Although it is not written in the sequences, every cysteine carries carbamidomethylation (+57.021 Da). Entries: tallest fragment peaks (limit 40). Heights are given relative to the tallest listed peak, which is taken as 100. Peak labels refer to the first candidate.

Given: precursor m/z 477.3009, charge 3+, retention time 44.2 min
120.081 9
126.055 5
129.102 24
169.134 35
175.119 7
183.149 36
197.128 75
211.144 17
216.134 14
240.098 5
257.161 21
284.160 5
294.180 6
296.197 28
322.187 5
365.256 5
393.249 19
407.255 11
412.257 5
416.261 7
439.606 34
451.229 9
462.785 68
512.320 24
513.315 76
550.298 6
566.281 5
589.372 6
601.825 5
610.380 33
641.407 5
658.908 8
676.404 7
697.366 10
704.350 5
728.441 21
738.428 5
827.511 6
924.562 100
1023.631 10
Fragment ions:
y1 175.119
y4 416.261
y5 513.315
y5++ 257.161
y6 641.407
y7 728.441
y8 827.511
y9 924.562
y9++ 462.785
y10 1023.631
y10++ 512.320
y12++ 610.380
y12+++ 407.255
y13++ 658.908
y13+++ 439.606
b2 211.144
a2 183.149
int(PV-CO) 169.134
int(PV) 197.128
int(SK) 216.134
int(PVS) 284.160
int(PPV) 294.180
int(PVV) 296.197
int(PPVV) 393.249
int(PVSK) 412.257
int(PPVVPV) 589.372
Assignment: LPPVVPVSKPGALR - 99%
Modifications: none | Formula: C67H116N18O16 | Calculated monoisotopic mass: 1428.8817 Da | Cleavages seen: 10 of 13 | Protein: Telethonin (TCAP, O15273) | Location: 140-153

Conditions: The sample derives from Homo sapiens. Fragment ions were generated by HCD.